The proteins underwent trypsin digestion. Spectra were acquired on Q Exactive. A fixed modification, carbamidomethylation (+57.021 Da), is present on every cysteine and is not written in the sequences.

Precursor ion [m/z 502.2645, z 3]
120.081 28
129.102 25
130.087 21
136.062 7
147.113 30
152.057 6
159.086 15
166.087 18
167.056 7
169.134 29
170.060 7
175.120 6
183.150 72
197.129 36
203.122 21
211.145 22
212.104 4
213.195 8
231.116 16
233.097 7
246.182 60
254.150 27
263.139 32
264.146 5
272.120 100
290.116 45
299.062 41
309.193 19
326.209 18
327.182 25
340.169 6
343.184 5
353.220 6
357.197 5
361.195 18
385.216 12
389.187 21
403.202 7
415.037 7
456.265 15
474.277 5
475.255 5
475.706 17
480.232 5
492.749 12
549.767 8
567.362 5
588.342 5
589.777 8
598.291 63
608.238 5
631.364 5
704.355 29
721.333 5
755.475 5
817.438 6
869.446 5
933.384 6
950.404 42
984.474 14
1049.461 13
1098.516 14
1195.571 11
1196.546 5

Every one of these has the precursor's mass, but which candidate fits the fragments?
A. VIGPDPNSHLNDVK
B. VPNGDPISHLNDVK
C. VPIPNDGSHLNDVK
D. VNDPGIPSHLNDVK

VPIPNDGSHLNDVK, choice C. Match counts for b and y ions: 4 for A, 5 for B, 12 for C and 4 for D.

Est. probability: 0.99
Marked peaks: 598.291 y11^2, 246.182 y2, 197.129 b2, 147.113 y1, 169.134 a2, 129.102 y1-H2O, 130.087 y1-NH3, 1098.516 y10, 984.474 y9, 492.749 y9^2, 1195.571 y11, 549.767 y10^2, 589.777 y11-NH3^2, 475.255 y4, 869.446 y8, 588.342 y5